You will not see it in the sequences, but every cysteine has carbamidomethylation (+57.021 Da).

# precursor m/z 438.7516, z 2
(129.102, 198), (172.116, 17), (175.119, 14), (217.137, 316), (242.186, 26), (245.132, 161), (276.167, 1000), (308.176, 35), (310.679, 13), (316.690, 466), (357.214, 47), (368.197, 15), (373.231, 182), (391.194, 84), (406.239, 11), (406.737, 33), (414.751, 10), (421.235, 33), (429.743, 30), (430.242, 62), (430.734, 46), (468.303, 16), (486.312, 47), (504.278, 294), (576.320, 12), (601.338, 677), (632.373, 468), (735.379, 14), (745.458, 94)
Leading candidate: MLKLDTR
Probability correct: 99%
Error: -1.4 ppm; Matched intensity: 91%; Cleavages seen: 6 of 6; Observed mass: 875.489 Da; Order not shown by the fragments: none
Peak assignments:
175.119  y(1)
217.137  a(2)
242.186  internal-LK
245.132  b(2)
276.167  y(2)
308.176  y(5)-NH3++
316.690  y(5)++
357.214  internal-KLD
373.231  b(3)
391.194  y(3)
429.743  precursor-H2O++
430.242  precursor-NH3++
468.303  b(4)-H2O
486.312  b(4)
504.278  y(4)
601.338  b(5)
632.373  y(5)
745.458  y(6)

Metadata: Recorded for this sample: run type: standard. The spectra were recorded with HCD fragmentation. The sample consists of synthetic peptides.